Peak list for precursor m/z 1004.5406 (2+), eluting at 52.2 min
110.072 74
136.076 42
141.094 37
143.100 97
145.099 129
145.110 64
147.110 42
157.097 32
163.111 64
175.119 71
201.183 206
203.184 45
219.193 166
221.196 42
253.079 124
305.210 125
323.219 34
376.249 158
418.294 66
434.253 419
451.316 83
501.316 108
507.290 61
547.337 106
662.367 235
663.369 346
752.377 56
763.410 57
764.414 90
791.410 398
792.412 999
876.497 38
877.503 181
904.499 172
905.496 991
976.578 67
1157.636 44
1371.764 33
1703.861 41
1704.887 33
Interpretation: [+304.2054]-AMMNVSQVVAGDLVNR (0.90)
Modified residues: an iTRAQ 8-plex tag on the N-terminus; Precursor error: +5.9 ppm; Share of listed intensity explained: 8%; Backbone bonds with an ion: 6 of 15; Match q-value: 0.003; Source protein: Putative L-xylulose reductase (C7M84_013334, A0A3R7SNJ4); Neutral mass: 2007.067 Da; Residues the ladder does not order: M3-N4, S6-D12, L13-N15
Matched peaks:
y1	175.119
y4	501.316
y11	1157.636
b1	376.249
b2	507.290
b4	752.377

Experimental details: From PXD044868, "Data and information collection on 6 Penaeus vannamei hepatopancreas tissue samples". The biological material was derived from Penaeus vannamei. Conditions of this sample: material: hepatopancreas; treatment: white spot syndrome virus infection; time: 12 h post infection. Digestion was done with trypsin. The experiment used Q Exactive HF as its mass spectrometer.